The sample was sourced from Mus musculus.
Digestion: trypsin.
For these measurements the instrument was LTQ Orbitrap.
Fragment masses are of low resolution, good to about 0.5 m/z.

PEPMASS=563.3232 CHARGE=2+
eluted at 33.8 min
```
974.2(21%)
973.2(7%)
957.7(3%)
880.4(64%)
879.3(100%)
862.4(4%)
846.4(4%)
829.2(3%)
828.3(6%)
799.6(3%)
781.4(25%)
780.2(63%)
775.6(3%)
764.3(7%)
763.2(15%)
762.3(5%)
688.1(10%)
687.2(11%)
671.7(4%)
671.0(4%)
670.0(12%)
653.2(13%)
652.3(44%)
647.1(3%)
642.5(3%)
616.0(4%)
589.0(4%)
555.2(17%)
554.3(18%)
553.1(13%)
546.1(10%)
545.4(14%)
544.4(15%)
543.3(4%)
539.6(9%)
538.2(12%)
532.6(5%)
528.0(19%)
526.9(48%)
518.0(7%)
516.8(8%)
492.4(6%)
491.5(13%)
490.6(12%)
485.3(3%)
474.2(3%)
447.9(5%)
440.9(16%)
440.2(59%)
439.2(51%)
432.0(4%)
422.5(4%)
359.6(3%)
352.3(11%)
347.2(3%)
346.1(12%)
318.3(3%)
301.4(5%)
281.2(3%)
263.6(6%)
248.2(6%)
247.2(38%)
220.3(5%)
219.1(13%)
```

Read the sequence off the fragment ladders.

Since the precursor at m/z 563.3232 has charge 2+, its neutral mass is 1124.632 Da.

For the y series, read from the C-terminus and start from water plus a proton (19.018):
y2 281.2: +262.2 = a gap that could be D + F, or D + M(+15.99), or M + M, or V + Y
y3 352.3: +71.1 = A
y4 439.2: +86.9 = S
y5 538.2: +99.0 = V
y6 652.3: +114.1 = N
y7 780.2: +127.9 = K/Q
y8 879.3: +99.1 = V
Remainder from the last y ion to MH+: 246.3 = a gap that could be D + M, or F + V, or M(+15.99) + V

Take a proton (1.007) as the start and read the b series from the N-terminus:
b2 247.2: +246.2 = a gap that could be D + M, or F + V, or M(+15.99) + V
b3 346.1: +98.9 = V
b4 474.2: +128.1 = K/Q
b6 687.2: +213.0 = a gap that could be G + R, or N + V

Combined: <246.2>V(K/Q)NVSA<262.2>. These steps give only the mass of each gap.

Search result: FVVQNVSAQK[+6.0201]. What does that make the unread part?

FV weighs 246.137, for the gap of 246.2.
QK[+6.0201] weighs 262.174, for the gap of 262.2.
Calculated mass 1124.629 Da; observed 1124.632 Da.

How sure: confident
Peak annotations: y2 = 281.2, y3 = 352.3, y4 = 439.2, y5 = 538.2, y6 = 652.3, y7 = 780.2, y8 = 879.3, y8²⁺ = 440.2, b2 = 247.2, b3 = 346.1, b4 = 474.2, b6 = 687.2, y7-H2O = 762.3, y7-NH3 = 763.2, y8-NH3 = 862.4, b8-NH3 = 828.3, a2 = 219.1, parent-H2O²⁺ = 554.3, y6 M+1 = 653.2, y7-NH3 M+1 = 764.3, y7 M+1 = 781.4, b8-NH3 M+1 = 829.2, y8 M+1 = 880.4